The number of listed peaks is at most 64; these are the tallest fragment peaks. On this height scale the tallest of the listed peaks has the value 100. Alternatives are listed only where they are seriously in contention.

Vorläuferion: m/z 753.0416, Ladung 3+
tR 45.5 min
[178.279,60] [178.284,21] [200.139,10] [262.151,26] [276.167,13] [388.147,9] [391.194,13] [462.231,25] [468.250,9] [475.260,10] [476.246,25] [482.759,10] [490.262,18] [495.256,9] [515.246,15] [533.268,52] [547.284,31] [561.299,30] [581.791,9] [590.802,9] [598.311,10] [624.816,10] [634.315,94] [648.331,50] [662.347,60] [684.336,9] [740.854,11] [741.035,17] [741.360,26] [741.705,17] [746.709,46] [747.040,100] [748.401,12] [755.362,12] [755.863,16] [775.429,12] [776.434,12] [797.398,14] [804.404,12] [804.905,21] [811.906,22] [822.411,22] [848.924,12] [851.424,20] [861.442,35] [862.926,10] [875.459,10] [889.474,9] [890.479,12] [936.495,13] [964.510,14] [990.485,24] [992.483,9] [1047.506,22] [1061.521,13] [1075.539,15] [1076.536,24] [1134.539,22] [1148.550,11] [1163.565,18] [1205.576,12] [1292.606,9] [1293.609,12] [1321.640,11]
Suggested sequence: LEHTINNLSASSENLTAAESR
Certainty: firm, 99%
Competing matches: none close
Theoretical neutral mass: 2256.0982 Da
Intensity explained: 39%
Species: Bacillus subtilis
Measured neutral mass: 2256.103 Da
Peaks accounted for: 747.040 is prec-H2O+++ | 634.315 is y6 | 533.268 is y5 | 861.442 is y8 | 547.284 is b10++ | 262.151 is y2 | 462.231 is y4 | 1076.536 is b10-NH3 | 990.485 is y9 | 822.411 is b7 | 1163.565 is b11-NH3 | 755.863 is b14++ | 391.194 is y3 | 804.404 is b7-H2O | 862.926 is b16++ | 590.802 is b11++ | 581.791 is b11-H2O++ | 468.250 is b8++

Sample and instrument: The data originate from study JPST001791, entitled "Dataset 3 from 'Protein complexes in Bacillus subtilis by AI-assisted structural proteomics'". Species: Bacillus subtilis subsp. subtilis str. 168. Sample conditions: strain: 168; material: cells, soluble proteome; treatment: in-cell crosslinking with DSSO; extract: crosslinked peptides enriched by cation exchange and size exclusion chromatography. The proteins underwent trypsin digestion. The mass spectrometer used for acquisition was Orbitrap Fusion Lumos.